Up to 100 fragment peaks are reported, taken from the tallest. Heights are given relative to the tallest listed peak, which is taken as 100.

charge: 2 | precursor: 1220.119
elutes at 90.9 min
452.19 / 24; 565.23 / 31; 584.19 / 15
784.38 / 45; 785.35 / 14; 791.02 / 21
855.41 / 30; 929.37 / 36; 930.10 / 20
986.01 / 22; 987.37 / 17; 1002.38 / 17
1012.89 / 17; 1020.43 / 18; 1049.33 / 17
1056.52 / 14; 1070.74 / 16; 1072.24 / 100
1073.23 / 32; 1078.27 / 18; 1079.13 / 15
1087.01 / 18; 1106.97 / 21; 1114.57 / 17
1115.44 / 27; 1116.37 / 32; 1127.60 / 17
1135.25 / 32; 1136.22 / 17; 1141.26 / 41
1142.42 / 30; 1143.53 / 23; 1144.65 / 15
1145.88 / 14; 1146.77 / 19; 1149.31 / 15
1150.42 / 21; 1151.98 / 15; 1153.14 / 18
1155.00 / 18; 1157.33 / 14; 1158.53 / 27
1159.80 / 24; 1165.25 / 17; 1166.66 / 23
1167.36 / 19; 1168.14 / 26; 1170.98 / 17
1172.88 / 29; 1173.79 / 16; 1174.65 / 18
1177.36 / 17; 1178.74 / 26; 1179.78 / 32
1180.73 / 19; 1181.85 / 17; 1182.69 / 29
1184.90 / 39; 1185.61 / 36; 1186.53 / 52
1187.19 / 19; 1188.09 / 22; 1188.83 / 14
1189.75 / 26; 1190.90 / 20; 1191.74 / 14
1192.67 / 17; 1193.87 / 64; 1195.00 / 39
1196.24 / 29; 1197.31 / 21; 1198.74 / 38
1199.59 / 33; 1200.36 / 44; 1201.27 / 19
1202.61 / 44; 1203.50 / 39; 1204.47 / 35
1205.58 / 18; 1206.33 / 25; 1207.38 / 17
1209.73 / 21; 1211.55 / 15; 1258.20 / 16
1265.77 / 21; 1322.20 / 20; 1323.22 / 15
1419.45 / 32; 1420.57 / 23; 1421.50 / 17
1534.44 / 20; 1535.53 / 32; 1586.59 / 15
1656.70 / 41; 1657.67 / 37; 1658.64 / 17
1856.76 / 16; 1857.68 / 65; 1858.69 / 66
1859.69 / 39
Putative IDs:
1) (+57.02)-QLGIIPLLDPEDVFTENPDEK | 0.35
2) other | 0.65
Fragment matches: y16 iso1 (1858.69); y16 (1857.68); y16++ (929.37); y12 (1419.45); b5-NH3 (565.23); b4-NH3 (452.19); y12 iso1 (1420.57); y17++ (986.01); y13 (1534.44); b9 (1020.43); y9 (1078.27); b9-H2O (1002.38); y20++ (1127.60); y9 iso1 (1079.13); y5-H2O (584.19)

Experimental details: For digestion, trypsin was used. The fragmentation method was CID. The fragment scans are low resolution (about ±0.5 m/z).